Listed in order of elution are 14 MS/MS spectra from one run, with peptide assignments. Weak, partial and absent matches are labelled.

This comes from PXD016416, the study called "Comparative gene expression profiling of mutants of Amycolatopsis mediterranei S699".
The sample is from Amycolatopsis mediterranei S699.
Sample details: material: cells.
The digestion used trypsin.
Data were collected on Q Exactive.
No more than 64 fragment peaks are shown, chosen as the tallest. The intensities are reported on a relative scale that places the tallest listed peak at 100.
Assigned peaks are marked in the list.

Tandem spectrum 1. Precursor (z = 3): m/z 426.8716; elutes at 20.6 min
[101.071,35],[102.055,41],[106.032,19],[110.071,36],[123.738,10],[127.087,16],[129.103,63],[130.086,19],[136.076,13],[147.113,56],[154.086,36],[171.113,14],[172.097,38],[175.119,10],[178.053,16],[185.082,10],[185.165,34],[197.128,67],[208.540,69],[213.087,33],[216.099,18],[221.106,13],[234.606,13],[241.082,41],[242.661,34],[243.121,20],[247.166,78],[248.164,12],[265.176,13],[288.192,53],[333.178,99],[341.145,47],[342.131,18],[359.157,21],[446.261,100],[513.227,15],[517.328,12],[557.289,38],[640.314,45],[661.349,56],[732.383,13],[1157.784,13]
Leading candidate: unassigned

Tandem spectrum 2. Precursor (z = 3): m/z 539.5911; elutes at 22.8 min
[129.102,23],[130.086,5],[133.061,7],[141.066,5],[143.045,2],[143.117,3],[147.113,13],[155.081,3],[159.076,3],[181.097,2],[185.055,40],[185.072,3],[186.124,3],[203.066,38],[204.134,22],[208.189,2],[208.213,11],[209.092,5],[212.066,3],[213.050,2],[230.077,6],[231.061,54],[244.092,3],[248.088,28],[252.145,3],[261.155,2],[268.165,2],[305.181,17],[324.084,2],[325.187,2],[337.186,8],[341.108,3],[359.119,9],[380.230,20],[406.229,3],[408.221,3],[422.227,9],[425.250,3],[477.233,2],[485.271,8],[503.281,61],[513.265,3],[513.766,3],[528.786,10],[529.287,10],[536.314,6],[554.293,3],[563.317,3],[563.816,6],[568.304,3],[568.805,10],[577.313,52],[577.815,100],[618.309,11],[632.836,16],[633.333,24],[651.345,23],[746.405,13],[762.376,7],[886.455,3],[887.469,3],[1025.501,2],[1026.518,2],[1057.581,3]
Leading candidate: unassigned

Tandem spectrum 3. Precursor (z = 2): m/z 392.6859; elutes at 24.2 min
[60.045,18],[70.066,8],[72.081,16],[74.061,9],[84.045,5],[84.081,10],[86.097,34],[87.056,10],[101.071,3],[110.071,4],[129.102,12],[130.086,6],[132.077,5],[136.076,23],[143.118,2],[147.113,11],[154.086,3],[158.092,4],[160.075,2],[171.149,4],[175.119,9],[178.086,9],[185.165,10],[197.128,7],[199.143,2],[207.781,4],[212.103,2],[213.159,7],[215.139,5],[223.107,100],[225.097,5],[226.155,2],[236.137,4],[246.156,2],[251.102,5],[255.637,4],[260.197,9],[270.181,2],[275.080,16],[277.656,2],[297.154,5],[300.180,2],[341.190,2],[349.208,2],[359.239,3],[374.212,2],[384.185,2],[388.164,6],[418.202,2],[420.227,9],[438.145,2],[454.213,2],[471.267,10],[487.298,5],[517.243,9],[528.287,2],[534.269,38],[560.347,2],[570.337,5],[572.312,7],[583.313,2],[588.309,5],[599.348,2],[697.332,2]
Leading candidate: no reliable match

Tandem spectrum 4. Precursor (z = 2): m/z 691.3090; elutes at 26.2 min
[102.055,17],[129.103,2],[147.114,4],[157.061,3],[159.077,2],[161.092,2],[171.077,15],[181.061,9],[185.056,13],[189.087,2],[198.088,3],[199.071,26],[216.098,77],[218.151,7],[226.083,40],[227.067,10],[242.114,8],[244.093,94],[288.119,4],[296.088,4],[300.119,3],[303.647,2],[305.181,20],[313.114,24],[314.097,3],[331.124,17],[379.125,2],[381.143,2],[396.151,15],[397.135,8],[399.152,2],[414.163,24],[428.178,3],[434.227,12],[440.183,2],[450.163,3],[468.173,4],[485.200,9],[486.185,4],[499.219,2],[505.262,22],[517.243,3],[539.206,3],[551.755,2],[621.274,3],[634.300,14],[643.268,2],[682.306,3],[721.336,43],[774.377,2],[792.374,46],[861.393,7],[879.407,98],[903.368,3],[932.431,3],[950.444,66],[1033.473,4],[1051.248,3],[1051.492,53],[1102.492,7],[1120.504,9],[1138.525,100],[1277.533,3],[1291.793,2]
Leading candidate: no reliable match

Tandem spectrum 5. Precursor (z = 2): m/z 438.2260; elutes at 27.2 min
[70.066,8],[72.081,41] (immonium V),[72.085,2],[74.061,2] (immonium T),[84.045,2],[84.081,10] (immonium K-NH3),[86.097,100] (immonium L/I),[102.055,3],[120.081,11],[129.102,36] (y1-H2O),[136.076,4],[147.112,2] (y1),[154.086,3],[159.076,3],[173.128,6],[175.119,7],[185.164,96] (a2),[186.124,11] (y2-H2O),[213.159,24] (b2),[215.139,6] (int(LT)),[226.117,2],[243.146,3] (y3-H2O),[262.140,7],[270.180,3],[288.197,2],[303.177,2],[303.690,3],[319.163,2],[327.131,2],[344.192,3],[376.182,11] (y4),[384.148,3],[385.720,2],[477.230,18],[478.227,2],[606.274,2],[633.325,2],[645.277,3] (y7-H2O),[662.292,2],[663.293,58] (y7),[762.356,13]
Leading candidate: VLTDADGGK [less likely]

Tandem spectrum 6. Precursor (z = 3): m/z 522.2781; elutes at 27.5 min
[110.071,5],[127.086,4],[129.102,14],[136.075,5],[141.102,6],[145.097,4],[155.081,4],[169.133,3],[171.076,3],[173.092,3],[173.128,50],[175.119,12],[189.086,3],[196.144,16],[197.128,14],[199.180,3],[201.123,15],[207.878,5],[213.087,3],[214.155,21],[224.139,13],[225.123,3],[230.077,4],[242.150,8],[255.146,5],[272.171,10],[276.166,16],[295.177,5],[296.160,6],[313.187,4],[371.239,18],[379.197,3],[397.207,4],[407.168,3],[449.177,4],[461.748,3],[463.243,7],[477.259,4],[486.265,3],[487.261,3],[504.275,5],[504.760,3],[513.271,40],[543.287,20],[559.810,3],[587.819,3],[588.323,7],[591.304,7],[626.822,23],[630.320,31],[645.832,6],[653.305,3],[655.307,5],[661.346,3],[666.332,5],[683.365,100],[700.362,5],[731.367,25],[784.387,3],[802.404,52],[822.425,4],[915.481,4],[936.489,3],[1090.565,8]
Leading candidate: unassigned

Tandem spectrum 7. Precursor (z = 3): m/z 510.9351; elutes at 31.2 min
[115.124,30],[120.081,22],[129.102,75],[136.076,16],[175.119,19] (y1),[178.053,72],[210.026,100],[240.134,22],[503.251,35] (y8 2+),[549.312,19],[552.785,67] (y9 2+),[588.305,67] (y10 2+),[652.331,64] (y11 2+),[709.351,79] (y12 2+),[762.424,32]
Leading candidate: LNQAVSELSEERR [almost certain]
Modified residues: none; Precursor error: +2.4 ppm; Explained intensity: 46%

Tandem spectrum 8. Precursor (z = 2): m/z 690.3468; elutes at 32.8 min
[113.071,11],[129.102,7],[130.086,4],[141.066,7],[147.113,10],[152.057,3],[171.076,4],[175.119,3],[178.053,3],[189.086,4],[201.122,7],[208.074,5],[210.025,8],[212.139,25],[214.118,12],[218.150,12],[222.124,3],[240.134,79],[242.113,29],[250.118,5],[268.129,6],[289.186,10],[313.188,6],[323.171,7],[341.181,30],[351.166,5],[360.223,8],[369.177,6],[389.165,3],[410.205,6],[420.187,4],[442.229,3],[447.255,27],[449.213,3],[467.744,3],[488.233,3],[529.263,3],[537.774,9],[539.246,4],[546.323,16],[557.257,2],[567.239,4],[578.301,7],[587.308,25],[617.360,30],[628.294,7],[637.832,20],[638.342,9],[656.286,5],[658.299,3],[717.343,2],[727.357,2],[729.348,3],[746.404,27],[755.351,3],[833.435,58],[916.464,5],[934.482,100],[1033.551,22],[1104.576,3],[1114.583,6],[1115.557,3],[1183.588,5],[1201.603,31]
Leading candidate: no confident match

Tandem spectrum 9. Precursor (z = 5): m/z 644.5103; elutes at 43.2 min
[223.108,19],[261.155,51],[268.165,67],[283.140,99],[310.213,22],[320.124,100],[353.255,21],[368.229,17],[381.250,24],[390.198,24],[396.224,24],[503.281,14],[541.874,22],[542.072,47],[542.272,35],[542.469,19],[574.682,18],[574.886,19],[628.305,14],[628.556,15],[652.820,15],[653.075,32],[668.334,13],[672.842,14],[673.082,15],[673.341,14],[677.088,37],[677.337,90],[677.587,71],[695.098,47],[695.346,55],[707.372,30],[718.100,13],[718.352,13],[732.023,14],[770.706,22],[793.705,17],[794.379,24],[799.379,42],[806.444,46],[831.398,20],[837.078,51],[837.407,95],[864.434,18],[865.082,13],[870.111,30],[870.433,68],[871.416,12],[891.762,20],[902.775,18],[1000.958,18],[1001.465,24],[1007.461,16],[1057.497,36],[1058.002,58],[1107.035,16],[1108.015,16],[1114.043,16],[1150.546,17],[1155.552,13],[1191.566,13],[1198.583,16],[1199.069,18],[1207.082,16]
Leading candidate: not identified

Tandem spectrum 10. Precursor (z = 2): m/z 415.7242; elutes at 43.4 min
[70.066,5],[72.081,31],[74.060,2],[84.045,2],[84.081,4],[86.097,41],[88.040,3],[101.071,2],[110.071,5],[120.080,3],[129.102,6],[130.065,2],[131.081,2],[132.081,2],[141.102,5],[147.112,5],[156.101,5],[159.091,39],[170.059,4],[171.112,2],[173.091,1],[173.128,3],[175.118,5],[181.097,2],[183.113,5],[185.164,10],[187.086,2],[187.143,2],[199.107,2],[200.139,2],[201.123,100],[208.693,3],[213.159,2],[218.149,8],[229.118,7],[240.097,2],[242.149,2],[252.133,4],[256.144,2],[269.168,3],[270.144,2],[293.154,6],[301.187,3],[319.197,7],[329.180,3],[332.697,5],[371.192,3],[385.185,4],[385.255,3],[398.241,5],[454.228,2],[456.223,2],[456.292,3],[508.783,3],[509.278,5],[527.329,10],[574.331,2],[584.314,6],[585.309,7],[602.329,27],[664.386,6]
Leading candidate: no peptide assigned

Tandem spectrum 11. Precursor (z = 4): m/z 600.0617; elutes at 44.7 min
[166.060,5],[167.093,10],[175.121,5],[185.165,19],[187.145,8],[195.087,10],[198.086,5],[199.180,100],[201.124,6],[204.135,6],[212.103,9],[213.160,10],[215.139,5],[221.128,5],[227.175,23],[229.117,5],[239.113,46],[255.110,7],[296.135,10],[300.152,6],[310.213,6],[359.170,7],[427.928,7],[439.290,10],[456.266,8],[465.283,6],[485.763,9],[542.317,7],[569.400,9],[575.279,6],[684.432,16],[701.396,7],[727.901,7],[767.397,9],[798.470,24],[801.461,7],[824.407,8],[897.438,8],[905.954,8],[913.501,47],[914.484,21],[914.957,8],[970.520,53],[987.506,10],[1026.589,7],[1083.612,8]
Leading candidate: not identified

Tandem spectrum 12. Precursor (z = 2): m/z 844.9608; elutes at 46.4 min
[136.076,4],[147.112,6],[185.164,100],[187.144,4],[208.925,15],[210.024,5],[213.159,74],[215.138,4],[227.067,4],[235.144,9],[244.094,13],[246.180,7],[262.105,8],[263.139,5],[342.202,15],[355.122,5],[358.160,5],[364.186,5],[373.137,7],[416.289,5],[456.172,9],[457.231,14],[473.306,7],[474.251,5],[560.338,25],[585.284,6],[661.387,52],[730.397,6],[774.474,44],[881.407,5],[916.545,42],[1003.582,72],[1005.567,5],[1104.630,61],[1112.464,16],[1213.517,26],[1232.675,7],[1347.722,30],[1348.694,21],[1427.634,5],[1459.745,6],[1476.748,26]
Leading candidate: unassigned

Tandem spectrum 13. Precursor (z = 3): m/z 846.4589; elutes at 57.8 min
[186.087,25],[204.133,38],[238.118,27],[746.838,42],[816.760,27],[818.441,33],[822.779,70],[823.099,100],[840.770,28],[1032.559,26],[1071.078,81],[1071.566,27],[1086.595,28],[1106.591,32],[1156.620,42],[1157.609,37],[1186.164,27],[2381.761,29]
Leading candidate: unassigned

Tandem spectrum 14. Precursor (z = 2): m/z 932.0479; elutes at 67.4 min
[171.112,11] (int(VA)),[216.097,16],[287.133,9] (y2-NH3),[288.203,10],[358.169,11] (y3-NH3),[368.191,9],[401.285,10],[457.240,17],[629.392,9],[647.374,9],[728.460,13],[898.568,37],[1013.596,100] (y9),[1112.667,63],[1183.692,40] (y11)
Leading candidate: LTHSLKVAQVARAIAER [about even]